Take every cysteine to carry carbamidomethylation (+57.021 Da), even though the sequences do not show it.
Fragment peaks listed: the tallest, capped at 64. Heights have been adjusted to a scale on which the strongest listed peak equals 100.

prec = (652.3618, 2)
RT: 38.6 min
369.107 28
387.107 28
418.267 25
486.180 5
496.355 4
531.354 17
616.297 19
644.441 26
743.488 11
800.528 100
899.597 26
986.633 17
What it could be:
#1 DDSSVGVIILTGK [0.99]
Elemental formula: C56H98N14O21
Calculated mass: 1302.7031 Da
Precursor mass error: +4.6 ppm
Intensity explained: 70%
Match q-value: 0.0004
Measured neutral mass: 1302.709 Da
Annotated peaks: 418.27 (y4); 486.18 (b5-H2O); 531.35 (y5); 644.44 (y6); 800.53 (y8); 899.60 (y9); 986.63 (y10)

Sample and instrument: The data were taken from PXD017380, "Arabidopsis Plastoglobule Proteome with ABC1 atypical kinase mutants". Sample: Arabidopsis thaliana. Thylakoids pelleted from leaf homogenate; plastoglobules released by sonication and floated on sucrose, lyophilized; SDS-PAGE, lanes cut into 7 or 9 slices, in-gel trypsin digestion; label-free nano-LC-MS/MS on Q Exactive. Sample conditions: strain: Col-0; time: 2.5 weeks growth; medium: soil, 16 hour photoperiod. Peptides were produced with trypsin as the protease. Data acquired on Q Exactive.